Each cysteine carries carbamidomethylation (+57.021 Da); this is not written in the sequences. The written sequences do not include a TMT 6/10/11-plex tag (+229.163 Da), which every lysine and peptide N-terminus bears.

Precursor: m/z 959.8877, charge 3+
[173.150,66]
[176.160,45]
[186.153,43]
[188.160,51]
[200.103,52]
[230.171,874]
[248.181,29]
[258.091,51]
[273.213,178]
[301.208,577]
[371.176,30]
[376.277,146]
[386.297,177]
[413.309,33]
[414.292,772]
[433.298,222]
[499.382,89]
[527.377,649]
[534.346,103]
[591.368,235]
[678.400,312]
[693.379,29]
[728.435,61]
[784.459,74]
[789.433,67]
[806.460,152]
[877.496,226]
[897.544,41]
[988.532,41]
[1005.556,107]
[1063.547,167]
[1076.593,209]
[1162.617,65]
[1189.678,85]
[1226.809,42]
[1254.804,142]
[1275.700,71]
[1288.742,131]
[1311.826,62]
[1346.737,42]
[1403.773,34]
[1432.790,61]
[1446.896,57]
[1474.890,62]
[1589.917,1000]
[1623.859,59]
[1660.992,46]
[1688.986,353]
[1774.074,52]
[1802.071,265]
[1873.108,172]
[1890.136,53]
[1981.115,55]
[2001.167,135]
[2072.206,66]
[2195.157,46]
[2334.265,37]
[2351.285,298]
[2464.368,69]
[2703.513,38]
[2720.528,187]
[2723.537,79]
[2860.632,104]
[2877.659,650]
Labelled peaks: 376.277 y1 +K, 433.298 y2 +G, 534.346 y3 +T, 591.368 y4 +G, 678.400 y5 +S, 806.460 y6 +Q, 877.496 y7 +A, 1005.556 y8 +Q, 1076.593 y9 +A, 1189.678 y10 +I, 1288.742 y11 +V, 1403.773 y12 +D, 1623.859 y14 +GY, 1981.115 y15 +K, 2351.285 y18 +PCI, 2464.368 y19 +L, 301.208 b1 +A, 414.292 b2 +I, 527.377 b3 +L, 784.459 b5 +PC, 897.544 b6 +I, 1254.804 b7 +K, 1311.826 b8 +G, 1474.890 b9 +Y, 1589.917 b10 +D, 1688.986 b11 +V, 1802.071 b12 +I, 1873.108 b13 +A, 2001.167 b14 +Q, 2072.206 b15 +A, 789.433 y6-NH3, 988.532 y8-NH3, 693.379 y12-H2O++, 2334.265 y18-NH3, 273.213 a1, 386.297 a2, 499.382 a3, 1226.809 a7, 1446.896 a9, 1660.992 a11, 1774.074 a12, 2877.659 precursor, 200.103 AQ internal, 258.091 PC internal, 371.176 LPC internal, 728.435 PCIK internal, 230.171 cleaved tag
Peptide: AILPCIKGYDVIAQAQSGTGK [about even, 50%]; else AIIPCIKGYDVIAQAQSGTGK [about even, 50%]
The sequence fits with Ile and with Leu.

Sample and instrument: Organism of origin: Homo sapiens. Recorded for this sample: strain: iPSC line with NKX2-1 GFP and SFTPC tdTomato reporters; material: iPSC-derived alveolar epithelial type 2 cells; genotype: doxycycline-inducible KRAS G12D in AAVS1; extract: whole proteome; tmt mix: doxycycline vs vehicle. Proteolytic enzyme: trypsin. The instrument used was Q Exactive HF-X. These are deconvoluted peaks, so an ion of higher charge, the precursor included, can appear at its 1+ m/z.